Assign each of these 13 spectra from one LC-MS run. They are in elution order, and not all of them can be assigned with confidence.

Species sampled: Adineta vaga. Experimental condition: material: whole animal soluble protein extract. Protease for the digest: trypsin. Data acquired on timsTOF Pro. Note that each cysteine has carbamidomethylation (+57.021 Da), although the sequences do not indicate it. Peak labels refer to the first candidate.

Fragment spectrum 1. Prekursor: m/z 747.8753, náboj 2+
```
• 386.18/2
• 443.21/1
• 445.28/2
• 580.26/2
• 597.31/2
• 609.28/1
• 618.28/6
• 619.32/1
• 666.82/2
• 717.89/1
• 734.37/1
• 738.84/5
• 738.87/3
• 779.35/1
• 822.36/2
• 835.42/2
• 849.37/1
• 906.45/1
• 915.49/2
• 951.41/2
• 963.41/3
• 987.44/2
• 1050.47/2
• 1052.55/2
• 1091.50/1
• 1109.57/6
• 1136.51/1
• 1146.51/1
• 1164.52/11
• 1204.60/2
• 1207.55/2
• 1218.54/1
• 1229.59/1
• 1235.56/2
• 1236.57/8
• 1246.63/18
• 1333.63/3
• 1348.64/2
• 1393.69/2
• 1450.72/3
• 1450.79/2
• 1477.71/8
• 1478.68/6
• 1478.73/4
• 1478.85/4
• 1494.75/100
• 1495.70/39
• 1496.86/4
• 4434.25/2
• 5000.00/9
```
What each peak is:
445.28: y4+
915.49: y8+
1052.55: y9+ +H
1109.57: y10+ +G
1246.63: y11+ +H
1393.69: y12+ +F
386.18: b3+ +TFH
443.21: b4+ +G
580.26: b5+ +H
822.36: b7+ +QN
951.41: b8+ +E
1050.47: b9+ +V
1164.52: b10+ +N
1235.56: b11+ +A
618.28: b11++
1348.64: b12+ +I
1229.59: y11-NH3+
1146.51: b10-H2O+
1218.54: b11-NH3+
609.28: b11-H2O++
738.87: p-H2O++
1494.75: p+
Assignment: TFHGHQNEVNAIK, probability 99%
Mass error: -1.0 ppm | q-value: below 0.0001

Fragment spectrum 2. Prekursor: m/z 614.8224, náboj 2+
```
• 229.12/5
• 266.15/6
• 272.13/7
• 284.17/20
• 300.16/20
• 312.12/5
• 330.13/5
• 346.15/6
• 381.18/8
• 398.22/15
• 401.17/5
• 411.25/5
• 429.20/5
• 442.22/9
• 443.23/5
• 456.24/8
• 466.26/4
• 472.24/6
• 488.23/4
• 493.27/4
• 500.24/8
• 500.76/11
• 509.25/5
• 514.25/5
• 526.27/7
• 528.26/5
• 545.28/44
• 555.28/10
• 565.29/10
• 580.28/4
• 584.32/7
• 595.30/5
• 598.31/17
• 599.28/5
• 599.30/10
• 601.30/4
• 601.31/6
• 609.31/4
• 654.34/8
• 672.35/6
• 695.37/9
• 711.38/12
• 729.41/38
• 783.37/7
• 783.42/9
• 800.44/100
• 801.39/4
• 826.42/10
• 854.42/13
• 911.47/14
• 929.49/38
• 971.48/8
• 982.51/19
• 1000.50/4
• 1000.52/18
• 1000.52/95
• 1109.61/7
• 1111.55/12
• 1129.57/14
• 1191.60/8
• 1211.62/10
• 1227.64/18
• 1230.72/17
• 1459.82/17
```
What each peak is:
284.17: y2+ +HK
398.22: y3+ +N
545.28: y4+ +F
729.41: y6+ +IA
800.44: y7+ +A
929.49: y8+ +E
1000.52: y9+ +A
500.76: y9++
1129.57: y10+ +E
565.29: y10++
229.12: b2+ +VE
300.16: b3+ +A
429.20: b4+ +E
500.24: b5+ +A
381.18: y3-NH3+
528.26: y4-NH3+
783.42: y7-NH3+
911.47: y8-H2O+
456.24: y8-H2O++
982.51: y9-H2O+
1111.55: y10-H2O+
472.24: a5+
272.13: AEA internal
312.12: EAE-H2O internal
330.13: EAE internal
401.17: EAEA internal
Assignment: VEAEAIAFNHK, probability 99%
Mass error: +4.4 ppm | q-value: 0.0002

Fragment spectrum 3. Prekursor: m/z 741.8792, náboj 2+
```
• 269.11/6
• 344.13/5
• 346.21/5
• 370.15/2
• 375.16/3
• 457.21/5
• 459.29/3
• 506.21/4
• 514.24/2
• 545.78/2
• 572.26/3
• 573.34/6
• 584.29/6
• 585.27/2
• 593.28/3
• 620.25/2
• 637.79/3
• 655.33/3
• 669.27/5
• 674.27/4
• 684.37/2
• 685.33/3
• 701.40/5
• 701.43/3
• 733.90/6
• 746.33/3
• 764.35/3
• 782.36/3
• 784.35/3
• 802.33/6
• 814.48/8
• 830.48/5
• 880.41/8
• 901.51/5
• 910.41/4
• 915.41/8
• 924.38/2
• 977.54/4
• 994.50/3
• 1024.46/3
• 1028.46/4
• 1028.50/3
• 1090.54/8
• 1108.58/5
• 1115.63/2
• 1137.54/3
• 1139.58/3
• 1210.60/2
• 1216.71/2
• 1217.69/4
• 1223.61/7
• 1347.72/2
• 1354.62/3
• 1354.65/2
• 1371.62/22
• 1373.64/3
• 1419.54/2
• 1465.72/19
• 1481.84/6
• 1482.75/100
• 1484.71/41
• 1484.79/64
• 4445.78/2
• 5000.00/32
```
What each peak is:
346.21: y3+ +AQK
459.29: y4+ +L
573.34: y5+ +N
701.40: y6+ +Q
814.48: y7+ +I
977.54: y8+ +Y
1108.58: y9+ +M
1223.61: y10+ +D
1354.65: y11+ +M
375.16: b3+ +KMD
506.21: b4+ +M
669.27: b5+ +Y
782.36: b6+ +I
910.41: b7+ +Q
1024.46: b8+ +N
1137.54: b9+ +L
684.37: y6-NH3+
764.35: b6-H2O+
1482.75: p+
Assignment: KMDMYIQNLAQK, probability 90%
Mass error: +4.6 ppm | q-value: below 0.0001

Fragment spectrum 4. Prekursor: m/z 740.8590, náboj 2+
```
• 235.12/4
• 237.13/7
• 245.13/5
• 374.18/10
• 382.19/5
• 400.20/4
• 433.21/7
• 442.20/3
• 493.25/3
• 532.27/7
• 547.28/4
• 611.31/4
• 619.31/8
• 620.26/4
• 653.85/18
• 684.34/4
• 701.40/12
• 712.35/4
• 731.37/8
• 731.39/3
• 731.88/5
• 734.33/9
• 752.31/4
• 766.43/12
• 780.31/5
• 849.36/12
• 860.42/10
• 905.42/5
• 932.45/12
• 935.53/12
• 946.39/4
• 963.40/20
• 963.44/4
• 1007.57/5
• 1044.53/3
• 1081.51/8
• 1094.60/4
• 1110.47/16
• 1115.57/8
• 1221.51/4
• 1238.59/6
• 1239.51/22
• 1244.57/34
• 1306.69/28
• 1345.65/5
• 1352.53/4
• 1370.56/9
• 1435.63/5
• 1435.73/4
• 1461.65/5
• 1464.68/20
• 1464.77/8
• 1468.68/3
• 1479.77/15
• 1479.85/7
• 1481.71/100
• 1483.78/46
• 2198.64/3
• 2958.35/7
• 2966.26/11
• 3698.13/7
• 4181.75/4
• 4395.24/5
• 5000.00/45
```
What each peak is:
701.40: y6+
1081.51: y9+ +GYC
1244.57: y10+ +Y
237.13: b2+ +HV
400.20: b3+ +Y
780.31: b6+ +GYC
1221.51: b10+
382.19: b3-H2O+
946.39: b8-H2O+
Assignment: HVYGYCPSWALK, probability 90%
Mass error: +4.4 ppm | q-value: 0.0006
Likely co-fragmented peptide: FSQAIAEAQEIDR (2+, m/z 739.37): y4+ 532.27, b5+ 547.28, y6+ 731.37, y9+ 1044.53, y10+ 1115.57

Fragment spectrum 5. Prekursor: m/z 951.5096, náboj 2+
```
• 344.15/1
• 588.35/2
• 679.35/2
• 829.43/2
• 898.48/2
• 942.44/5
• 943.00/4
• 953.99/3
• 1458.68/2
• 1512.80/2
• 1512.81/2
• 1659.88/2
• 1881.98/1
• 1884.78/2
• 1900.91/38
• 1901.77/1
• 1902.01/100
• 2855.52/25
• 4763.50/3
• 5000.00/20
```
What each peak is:
588.35: y5+
1512.80: y13+
1659.88: y14+ +F
942.44: b8-NH3+
943.00: p-NH3++
1902.01: p+
Assignment: KNFPQESQELILTAQR, probability 60%

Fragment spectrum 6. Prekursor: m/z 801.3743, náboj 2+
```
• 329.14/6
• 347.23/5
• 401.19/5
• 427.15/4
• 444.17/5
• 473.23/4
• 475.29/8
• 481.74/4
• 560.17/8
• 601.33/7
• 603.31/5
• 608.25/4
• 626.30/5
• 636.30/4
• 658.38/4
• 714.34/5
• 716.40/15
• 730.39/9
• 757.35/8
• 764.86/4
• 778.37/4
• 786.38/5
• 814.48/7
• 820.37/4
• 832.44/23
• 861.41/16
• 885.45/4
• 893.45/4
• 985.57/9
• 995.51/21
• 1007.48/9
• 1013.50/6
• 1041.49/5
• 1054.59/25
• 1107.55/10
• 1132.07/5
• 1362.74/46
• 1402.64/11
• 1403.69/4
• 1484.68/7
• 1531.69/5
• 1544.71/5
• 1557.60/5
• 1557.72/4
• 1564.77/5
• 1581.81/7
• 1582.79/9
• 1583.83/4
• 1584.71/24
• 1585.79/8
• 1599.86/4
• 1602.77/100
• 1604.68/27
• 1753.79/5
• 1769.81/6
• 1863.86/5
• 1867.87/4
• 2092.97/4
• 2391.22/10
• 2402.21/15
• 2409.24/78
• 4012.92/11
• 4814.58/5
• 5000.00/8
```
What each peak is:
347.23: y3+ +SLK
475.29: y4+ +Q
832.44: y7+ +DEI
995.51: y8+ +Y
1402.64: y11+ +EDY
329.14: b3+ +AQE
444.17: b4+ +D
427.15: b4-NH3+
Assignment: AQEDYYDEIQSLK, probability 90%
Mass error: +5.2 ppm | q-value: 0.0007

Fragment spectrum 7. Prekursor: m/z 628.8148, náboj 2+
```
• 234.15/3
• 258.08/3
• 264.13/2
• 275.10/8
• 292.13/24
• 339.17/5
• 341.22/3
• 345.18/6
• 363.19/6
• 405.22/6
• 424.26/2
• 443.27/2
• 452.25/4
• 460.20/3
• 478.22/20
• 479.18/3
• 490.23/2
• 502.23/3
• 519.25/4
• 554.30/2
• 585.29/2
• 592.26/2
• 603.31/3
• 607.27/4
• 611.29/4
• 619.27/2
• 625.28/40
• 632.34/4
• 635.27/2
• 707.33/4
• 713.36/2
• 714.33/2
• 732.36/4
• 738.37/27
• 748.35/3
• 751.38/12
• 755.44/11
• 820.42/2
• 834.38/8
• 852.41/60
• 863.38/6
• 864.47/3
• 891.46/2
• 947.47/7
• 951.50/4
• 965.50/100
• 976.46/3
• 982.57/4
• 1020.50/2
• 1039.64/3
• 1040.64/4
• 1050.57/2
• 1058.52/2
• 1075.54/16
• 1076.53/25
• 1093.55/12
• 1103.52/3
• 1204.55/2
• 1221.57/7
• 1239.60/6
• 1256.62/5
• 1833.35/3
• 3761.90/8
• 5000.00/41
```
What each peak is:
234.15: y2+ +SK
363.19: y3+ +E
478.22: y4+ +D
625.28: y5+ +F
738.37: y6+ +L
852.41: y7+ +N
965.50: y8+ +L
1093.55: y9+ +Q
292.13: b2+ +YQ
405.22: b3+ +L
519.25: b4+ +N
632.34: b5+ +L
345.18: y3-H2O+
460.20: y4-H2O+
607.27: y5-H2O+
1075.54: y9-H2O+
1076.53: y9-NH3+
275.10: b2-NH3+
502.23: b4-NH3+
264.13: a2+
1256.62: p+
341.22: LNL internal
479.18: FDES internal
490.23: NLFD internal
Assignment: YQLNLFDESK, probability 99%
Mass error: +5.2 ppm | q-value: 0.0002

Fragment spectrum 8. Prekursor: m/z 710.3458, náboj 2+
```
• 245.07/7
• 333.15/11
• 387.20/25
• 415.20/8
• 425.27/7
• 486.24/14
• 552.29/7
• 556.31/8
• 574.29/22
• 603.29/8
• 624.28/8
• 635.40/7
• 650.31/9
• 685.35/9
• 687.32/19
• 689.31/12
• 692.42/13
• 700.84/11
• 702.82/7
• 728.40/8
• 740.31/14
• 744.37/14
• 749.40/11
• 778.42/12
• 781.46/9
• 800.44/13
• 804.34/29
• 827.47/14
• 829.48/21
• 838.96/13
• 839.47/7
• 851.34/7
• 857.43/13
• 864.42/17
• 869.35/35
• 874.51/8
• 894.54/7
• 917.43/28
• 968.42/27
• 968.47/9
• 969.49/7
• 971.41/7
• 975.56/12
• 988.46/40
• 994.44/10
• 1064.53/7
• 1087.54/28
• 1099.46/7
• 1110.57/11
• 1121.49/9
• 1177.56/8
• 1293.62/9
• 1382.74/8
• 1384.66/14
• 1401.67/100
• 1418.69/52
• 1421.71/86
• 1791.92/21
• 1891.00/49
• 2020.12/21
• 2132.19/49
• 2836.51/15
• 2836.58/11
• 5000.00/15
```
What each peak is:
574.29: y4+
689.31: y5+ +D
804.34: y6+ +D
917.43: y7+ +L
988.46: y8+ +A
1087.54: y9+ +V
333.15: b3+ +QGF
415.20: b4-NH3+
486.24: b5-NH3+
Assignment: QGFVALDDYTYK, probability 99%
Mass error: +3.7 ppm | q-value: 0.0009

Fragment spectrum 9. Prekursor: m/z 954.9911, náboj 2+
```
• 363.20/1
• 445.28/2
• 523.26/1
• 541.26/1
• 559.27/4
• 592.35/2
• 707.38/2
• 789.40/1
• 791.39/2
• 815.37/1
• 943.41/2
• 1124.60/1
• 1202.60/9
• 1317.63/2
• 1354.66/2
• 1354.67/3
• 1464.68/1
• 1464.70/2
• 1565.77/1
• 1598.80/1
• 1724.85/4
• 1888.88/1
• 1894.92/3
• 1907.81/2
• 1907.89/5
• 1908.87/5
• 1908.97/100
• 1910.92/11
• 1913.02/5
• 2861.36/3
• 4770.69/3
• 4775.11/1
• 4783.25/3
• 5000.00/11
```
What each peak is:
363.20: y3+ +TSR
791.39: y7+
1202.60: y11+
1317.63: y12+ +D
1464.70: y13+ +F
789.40: y14++ +L
1724.85: y15+ +F
445.28: b4+
592.35: b5+ +F
707.38: b6+ +D
559.27: y5-H2O+
1908.97: p+
Assignment: AIFLFDPDAKDVVDTSR, probability 90%
Mass error: +2.5 ppm | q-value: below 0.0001

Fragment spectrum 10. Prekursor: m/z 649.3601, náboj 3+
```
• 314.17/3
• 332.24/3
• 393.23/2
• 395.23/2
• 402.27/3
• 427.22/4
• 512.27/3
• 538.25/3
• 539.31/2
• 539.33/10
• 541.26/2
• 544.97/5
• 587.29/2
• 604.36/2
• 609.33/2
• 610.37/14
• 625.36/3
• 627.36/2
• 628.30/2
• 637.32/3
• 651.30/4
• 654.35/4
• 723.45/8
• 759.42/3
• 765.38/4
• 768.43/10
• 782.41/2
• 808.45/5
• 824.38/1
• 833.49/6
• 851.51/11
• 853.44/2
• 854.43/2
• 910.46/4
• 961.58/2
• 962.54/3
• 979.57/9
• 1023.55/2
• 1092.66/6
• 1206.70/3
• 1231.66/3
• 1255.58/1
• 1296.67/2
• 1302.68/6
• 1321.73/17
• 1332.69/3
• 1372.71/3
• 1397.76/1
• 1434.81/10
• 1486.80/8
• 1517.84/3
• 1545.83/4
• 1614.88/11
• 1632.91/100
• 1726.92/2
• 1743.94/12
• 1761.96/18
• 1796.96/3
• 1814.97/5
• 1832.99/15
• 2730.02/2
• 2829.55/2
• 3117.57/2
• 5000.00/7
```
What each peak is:
402.27: y4+
539.33: y5+ +H
610.37: y6+ +A
723.45: y7+ +I
851.51: y8+ +Q
979.57: y9+ +Q
1092.66: y10+ +L
1206.70: y11+ +N
1321.73: y12+ +D
1434.81: y13+ +L
768.43: y14++ +T
1632.91: y15+ +P
544.97: y15+++
1761.96: y16+ +E
1832.99: y17+ +A
314.17: b3+ +LAE
512.27: b5+ +PT
625.36: b6+ +L
854.43: b8+ +DN
962.54: y9-NH3+
1517.84: y14-H2O+
759.42: y14-H2O++
808.45: y15-NH3++
1743.94: y16-H2O+
1814.97: y17-H2O+
393.23: IAHA internal
427.22: PTLD internal
541.26: PTLDN internal
654.35: PTLDNL internal
Assignment: LAEPTLDNLQQIAHALAK, probability 99%
Mass error: -2.5 ppm | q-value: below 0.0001

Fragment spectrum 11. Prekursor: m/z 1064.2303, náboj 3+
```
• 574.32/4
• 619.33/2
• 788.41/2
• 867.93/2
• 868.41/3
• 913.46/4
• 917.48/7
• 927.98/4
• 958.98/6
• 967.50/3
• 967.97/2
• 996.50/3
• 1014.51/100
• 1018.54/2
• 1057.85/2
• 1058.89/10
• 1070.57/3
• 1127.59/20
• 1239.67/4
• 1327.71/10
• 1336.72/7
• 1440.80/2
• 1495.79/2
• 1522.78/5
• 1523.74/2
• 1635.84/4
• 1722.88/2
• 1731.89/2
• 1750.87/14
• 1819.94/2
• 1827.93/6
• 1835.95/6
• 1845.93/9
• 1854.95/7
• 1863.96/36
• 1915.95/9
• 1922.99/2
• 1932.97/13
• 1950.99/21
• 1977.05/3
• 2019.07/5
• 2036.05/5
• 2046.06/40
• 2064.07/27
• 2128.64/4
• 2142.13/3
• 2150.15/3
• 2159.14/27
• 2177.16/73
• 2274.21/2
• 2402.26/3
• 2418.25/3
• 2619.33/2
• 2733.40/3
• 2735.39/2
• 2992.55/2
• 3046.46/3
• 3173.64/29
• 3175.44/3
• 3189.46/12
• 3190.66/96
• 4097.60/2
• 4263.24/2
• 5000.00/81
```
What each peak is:
574.32: y5+
788.41: y7+ +DV
1014.51: y9+ +PE
1127.59: y10+ +L
1327.71: y12+ +SL
1440.80: y13+ +L
1854.95: y17+
927.98: y17++
2733.40: y25+
619.33: b12++
1336.72: b13+ +V
1522.78: b15+ +GE
1750.87: b17+ +NN
1863.96: b18+ +L
1950.99: b19+ +S
2064.07: b20+ +L
2177.16: b21+ +L
2274.21: b22+ +P
996.50: y9-H2O+
1845.93: b18-H2O+
1932.97: b19-H2O+
2046.06: b20-H2O+
2159.14: b21-H2O+
1722.88: a17+
1835.95: a18+
1922.99: a19+
3190.66: p+
Assignment: SIGSLSNLTHLNVGENNLSLLPEDVGQLEK, probability 90%
Mass error: +5.4 ppm | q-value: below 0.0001

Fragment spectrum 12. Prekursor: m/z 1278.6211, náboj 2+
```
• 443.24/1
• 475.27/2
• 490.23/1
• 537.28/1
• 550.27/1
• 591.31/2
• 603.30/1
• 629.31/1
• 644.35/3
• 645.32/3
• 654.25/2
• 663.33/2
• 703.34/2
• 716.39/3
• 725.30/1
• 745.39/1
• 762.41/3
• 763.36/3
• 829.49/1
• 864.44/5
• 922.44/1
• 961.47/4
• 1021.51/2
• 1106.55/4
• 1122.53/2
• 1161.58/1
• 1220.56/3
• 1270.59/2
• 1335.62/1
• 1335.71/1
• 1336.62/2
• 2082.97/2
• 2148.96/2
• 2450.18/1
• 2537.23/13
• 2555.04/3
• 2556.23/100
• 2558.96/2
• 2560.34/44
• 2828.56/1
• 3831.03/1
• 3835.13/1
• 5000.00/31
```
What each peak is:
475.27: y4+
763.36: y6+ +CQ
1106.55: y9+ +PFV
1335.62: y11+ +ND
663.33: b6+
762.41: b7+ +V
922.44: b8+ +C
1021.51: b9+ +V
1122.53: b10+ +T
645.32: b6-H2O+
2556.23: p+
Assignment: LGYDTIVCVTVNDPFVCQAWAK, probability 90%
Mass error: +3.4 ppm | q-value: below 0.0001

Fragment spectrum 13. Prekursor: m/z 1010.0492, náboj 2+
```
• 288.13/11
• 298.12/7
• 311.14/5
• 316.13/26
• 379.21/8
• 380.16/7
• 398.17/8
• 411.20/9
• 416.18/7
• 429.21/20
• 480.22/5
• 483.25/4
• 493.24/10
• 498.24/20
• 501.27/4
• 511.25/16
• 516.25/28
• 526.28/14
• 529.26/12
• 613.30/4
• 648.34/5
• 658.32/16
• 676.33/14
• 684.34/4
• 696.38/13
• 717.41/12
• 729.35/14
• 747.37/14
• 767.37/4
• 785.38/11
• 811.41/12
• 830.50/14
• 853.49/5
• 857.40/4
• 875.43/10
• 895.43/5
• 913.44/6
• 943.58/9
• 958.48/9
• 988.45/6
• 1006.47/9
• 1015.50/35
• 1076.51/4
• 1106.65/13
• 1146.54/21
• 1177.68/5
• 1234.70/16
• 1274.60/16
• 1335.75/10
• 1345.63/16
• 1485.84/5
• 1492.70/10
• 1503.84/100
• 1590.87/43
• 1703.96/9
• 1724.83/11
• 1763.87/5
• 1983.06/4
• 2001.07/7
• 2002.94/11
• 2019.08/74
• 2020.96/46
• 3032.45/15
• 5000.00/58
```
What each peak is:
1177.68: y10+
1234.70: y11+ +G
1335.75: y12+ +T
1503.84: y14+ +PA
1590.87: y15+ +S
1703.96: y16+ +I
316.13: b2+ +EW
429.21: b3+ +I
516.25: b4+ +S
613.30: b5+ +P
684.34: b6+ +A
785.38: b7+ +T
1485.84: y14-H2O+
298.12: b2-H2O+
411.20: b3-H2O+
498.24: b4-H2O+
767.37: b7-H2O+
288.13: a2+
2019.08: p+
Assignment: EWISPATGVYIINELVSK, probability 90%
Mass error: +5.6 ppm | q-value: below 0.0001
Likely co-fragmented peptide: EQASLFAQMGFDGLFFGR (2+, m/z 1010.99): y3+ 379.21, b4+ 416.18, y4+ 526.28, b5+ 529.26, b6+ 676.33, y6+ 696.38, b7+ 747.37, y7+ 811.41, b8+ 875.43, y8+ 958.48, b9+ 1006.47, y9+ 1015.50, y10+ 1146.54, y11+ 1274.60, y12+ 1345.63, y13+ 1492.70, y16+ 1763.87